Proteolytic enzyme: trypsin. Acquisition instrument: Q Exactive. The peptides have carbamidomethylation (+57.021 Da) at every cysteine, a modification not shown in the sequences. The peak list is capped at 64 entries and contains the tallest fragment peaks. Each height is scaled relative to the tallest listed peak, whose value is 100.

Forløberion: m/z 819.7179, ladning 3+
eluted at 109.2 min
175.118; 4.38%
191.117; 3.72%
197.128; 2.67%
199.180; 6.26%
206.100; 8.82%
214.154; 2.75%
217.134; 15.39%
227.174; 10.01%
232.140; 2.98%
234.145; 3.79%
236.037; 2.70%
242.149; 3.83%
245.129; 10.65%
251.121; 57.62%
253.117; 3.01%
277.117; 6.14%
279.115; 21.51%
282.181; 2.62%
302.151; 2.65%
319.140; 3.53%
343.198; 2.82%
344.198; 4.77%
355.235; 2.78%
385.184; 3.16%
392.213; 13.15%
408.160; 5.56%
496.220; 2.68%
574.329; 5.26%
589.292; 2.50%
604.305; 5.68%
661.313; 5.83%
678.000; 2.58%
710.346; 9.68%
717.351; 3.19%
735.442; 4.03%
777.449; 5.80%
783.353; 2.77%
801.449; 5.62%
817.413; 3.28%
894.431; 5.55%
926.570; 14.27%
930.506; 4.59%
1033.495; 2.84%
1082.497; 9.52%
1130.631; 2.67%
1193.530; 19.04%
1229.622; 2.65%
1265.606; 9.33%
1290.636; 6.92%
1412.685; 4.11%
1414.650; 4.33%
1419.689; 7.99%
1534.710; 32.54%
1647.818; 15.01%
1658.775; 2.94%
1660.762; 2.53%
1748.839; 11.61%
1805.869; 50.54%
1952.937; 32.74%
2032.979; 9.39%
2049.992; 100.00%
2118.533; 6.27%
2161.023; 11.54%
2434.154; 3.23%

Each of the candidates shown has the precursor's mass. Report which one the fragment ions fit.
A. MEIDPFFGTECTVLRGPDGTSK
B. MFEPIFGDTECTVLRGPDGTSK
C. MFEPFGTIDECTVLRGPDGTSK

Option C. Matched b and y ions by option: 10 for A, 14 for B and 18 for C.

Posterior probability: 0.99
Peak identities: y19 = 2049.992, a2 = 251.121, y17 = 1805.869, y18 = 1952.937, y14 = 1534.710, b2 = 279.115, int PF-28 = 217.134, y15 = 1647.818, y4 = 392.213, y16 = 1748.839, y20-18 = 2161.023, int PF = 245.129, y13(2+) = 710.346, y19-17 = 2032.979, y13 = 1419.689, y12 = 1290.636, int FE = 277.117, y7 = 661.313, y6 = 604.305, b3 = 408.160, y17-18(2+) = 894.431, y9 = 930.506, y2 = 234.145, y8 = 817.413, y11 = 1130.631, int PFG = 302.151